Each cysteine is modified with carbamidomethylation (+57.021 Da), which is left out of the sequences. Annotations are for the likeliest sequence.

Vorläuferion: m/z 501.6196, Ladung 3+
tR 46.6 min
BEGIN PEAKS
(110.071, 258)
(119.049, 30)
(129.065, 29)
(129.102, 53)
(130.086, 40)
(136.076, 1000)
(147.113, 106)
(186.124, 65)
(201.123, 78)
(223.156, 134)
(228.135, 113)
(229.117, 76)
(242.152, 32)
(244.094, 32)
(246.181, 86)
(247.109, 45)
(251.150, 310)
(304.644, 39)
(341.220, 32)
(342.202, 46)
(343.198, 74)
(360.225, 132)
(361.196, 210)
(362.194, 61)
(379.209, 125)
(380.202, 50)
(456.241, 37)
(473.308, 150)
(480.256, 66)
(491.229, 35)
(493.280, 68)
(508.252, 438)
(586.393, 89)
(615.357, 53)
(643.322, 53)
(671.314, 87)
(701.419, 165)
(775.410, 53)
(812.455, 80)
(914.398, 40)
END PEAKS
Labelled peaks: imm H at 110.071, b7-H2O++ at 379.209, b4 at 493.280, y5 at 615.357, b7 at 775.410
Peptide call: HELLPANLIQAQR
How sure: good, 85%
Molecular formula: C66H111N21O19 | Calculated mass: 1501.8365 Da | Share of listed intensity explained: 12% | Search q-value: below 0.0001 | Protein: 6-phosphogluconate dehydrogenase, decarboxylating (PGD, G1T7Z0) | Position in protein: 435-447 | Protein's organism: Oryctolagus cuniculus
Apparently also in the isolation window: HLQEYQDLLNVK (3+, m/z 500.60): y1 at 147.113, y2 at 246.181, b2 at 251.150, y3 at 360.225, y4 at 473.308, b4 at 508.252, y5 at 586.393, b5 at 671.314, y6 at 701.419, b7 at 914.398

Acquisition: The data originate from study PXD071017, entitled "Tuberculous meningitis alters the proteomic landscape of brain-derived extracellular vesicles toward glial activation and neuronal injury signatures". Source species: Oryctolagus cuniculus. Brain-derived extracellular vesicles were isolated from young rabbits with tuberculous meningitis (Mycobacterium tuberculosis infection) and from age-matched uninfected controls. Label-free proteomics compared the EV protein content between infected and uninfected animals, with 5 animals per group. Protein cleavage by trypsin. MS instrument: Orbitrap Exploris 240.